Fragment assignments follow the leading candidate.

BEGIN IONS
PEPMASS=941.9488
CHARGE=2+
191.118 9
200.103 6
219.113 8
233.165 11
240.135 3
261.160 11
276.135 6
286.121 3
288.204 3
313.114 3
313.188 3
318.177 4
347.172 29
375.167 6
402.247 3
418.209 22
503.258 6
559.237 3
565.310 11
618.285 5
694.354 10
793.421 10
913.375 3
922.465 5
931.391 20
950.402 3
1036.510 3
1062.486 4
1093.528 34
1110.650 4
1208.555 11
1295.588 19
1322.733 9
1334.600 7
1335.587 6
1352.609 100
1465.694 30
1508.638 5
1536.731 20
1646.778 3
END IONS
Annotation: 191.118 a2, 200.103 internal-QA, 219.113 b2, 276.135 internal-FQ, 288.204 y2, 313.188 internal-QAI, 347.172 b3, 402.247 y3, 418.209 b4, 565.310 y4, 694.354 y5, 793.421 y6, 922.465 y7, 1036.510 y8, 1093.528 y9, 1208.555 y10, 1295.588 y11, 1334.600 y12-H2O, 1335.587 y12-NH3, 1352.609 y12, 1465.694 y13, 1536.731 y14, 1646.778 y15-H2O
Best hit: AFQAIGSDGNEVEYNLR [99%]
Modifications: none; Elemental formula: C81H123N23O29; Calculated monoisotopic mass: 1881.8857 Da; Precursor error: -1.4 ppm; Backbone bonds with an ion: 14 of 16; Neutral mass: 1881.883 Da

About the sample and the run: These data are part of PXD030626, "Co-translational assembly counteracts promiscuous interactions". The sample analysed here came from Saccharomyces cerevisiae. The study asks whether structural motifs in yeast nucleoporins drive co-translational assembly of nuclear pore subcomplexes. Quantitative mass spectrometry of StrepII-tagged Nsp1 pull-downs compared complex composition between Nup57 wild-type and Nup57 mutant strains (alpha-beta domain deletion and CCS1 chimeras with Nup82). Conditions of this sample: material: affinity pull-down eluate. Digestion was done with trypsin. Instrument used: Orbitrap Fusion Lumos. The peak lists were processed by MaxQuant, which moves fragments of known charge to their 1+ m/z.